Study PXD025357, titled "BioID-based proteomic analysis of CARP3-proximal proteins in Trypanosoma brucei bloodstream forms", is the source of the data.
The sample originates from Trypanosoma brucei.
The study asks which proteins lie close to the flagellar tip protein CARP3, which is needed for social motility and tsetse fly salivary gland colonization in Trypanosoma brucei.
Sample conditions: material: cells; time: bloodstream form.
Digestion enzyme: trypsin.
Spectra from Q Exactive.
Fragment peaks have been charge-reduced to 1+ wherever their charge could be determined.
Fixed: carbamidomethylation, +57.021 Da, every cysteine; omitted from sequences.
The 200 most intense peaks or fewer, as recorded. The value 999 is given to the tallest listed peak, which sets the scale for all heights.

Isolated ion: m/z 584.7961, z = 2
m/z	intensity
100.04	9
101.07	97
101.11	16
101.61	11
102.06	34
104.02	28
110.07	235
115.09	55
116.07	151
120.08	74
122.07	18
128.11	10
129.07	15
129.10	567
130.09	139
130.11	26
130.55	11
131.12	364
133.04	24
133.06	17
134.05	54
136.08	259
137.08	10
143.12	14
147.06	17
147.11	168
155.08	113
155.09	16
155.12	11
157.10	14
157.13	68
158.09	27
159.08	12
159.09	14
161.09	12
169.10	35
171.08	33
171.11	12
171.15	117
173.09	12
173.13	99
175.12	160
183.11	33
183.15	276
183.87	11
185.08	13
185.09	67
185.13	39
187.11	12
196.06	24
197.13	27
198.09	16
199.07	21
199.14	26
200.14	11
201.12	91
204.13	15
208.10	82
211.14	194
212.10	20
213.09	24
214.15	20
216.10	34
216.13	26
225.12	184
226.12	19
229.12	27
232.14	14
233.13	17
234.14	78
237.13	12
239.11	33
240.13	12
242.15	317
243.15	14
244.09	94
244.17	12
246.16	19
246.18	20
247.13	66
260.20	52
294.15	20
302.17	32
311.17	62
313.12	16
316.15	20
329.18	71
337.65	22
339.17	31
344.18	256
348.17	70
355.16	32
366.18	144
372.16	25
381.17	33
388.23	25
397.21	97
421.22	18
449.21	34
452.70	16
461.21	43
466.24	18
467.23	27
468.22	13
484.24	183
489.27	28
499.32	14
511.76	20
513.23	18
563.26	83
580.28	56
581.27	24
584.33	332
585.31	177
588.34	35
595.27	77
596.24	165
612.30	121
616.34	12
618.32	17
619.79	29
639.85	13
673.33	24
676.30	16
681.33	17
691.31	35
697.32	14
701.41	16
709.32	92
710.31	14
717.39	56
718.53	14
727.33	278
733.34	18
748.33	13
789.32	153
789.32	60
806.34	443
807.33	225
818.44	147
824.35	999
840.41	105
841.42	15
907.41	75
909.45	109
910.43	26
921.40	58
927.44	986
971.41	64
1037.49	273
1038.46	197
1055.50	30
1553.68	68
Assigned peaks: 101.07 [imm Q], 101.11 [imm K], 129.10 [y1-H2O], 130.09 [y1-NH3], 130.11 [y1-H2O M+1], 136.08 [imm Y], 137.08 [imm Y M+1], 147.11 [y1], 214.15 [a2], 216.13 [y2-H2O], 225.12 [b2-NH3], 234.14 [y2], 242.15 [b2], 243.15 [b2 M+1], 311.17 [b3-H2O], 316.15 [int. SID], 329.18 [b3], 355.16 [y6-H2O++], 397.21 [y3], 484.24 [y4], 595.27 [y5-NH3], 612.30 [y5], 727.33 [y6], 840.41 [y7], 927.44 [y8], 1037.49 [y9-H2O], 1055.50 [y9]
Proposed peptide: IQSIDQSYSK
Probability: 0.99
Could also be: none close
Mods: none
Formula: C50H81N13O19
Precursor error: +0.4 ppm
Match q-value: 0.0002
Precursor neutral mass: 1167.578 Da
Stretches of unproven order: none